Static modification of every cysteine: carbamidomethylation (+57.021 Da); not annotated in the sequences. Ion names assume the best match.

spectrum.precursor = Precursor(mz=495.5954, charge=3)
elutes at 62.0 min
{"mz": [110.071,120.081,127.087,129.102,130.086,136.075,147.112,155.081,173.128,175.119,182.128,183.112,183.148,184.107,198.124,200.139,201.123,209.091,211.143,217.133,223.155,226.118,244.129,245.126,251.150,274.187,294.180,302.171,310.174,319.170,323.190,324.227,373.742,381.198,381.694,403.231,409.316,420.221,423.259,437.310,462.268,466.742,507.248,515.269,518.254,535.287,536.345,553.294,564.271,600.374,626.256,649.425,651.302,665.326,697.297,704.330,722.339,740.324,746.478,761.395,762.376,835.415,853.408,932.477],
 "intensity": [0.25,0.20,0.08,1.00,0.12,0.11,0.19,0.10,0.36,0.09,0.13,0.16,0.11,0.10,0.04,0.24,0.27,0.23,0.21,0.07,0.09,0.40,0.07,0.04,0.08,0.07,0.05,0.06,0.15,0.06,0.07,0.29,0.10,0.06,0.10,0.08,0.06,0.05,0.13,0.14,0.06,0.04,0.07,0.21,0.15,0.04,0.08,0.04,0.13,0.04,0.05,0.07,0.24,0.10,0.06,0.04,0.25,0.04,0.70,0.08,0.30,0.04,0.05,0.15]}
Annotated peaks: y1 +R 175.119 | y3 +GS 319.170 | y4 +T 420.221 | y5 +S 507.248 | y6 +G 564.271 | y7 +S 651.302 | y8 +A 722.339 | y9 +I 835.415 | y10 +P 932.477 | y10++ 466.742 | y11++ +P 515.269 | b2 +SL 201.123 | b3 +T 302.171 | b6 +PGP 553.294 | y2-NH3 245.126 | y8-H2O 704.330 | b2-H2O 183.112 | b6-H2O 535.287 | a2 173.128 | PGPPI internal 462.268
Plausible peptides:
- SLTPGPPIASGSTGSR (confident, 99%)
Molecular formula: C62H105N19O23
Monoisotopic mass: 1483.7631 Da
Backbone bonds with an ion: 12 of 15
Protein match: Serine/threonine-protein kinase Nek8 (Nek8, Q91ZR4)
Measured neutral mass: 1483.764 Da

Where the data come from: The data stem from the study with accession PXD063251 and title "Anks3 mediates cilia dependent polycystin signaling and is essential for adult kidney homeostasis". Sample species: Mus musculus. Experimental condition: strain: Pkd1 flox/flox; Pax8rtTA; TetOCre; material: primary kidney cell culture; extract: anti-Anks3 immunoprecipitate, 75 kDa gel band. enzyme=trypsin. Analysis was carried out on Q Exactive Plus.